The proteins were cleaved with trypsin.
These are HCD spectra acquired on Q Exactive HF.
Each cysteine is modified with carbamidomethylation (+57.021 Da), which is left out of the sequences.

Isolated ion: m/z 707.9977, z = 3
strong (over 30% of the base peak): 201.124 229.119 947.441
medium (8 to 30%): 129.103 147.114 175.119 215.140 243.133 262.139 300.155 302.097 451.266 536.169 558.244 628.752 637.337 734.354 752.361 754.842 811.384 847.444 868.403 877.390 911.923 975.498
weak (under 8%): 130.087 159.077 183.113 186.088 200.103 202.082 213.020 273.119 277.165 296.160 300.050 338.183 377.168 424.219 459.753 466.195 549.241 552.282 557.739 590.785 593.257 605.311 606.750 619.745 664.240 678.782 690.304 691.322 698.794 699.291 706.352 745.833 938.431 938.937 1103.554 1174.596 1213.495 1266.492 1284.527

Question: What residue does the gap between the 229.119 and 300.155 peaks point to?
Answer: The difference is 71.036, which corresponds to alanine (A), residue mass 71.037.

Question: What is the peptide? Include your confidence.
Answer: DLASNIEDSATKGESVQDDK
Match confidence: secure

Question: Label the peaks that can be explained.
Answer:
  147.11 y1+
  262.14 y2+
  377.17 y3+
  691.32 y6+
  877.39 y8+
  754.84 y14++
  811.38 y15++
  868.40 y16++
  911.92 y17++
  947.44 y18++
  229.12 b2+
  300.16 b3+
  129.10 y1-H2O+
  130.09 y1-NH3+
  745.83 y14-H2O++
  938.43 y18-H2O++
  938.94 y18-NH3++
  201.12 a2+
  159.08 int(AS)
  202.08 int(SN)
  273.12 int(ASN)
Likely interfering peptide: ELAQQIEEETVK (2+, m/z 708.86): b2+ 243.13, y5+ 605.31, y6+ 734.35, y7+ 847.44, y8+ 975.50, y9+ 1103.55, y10+ 1174.60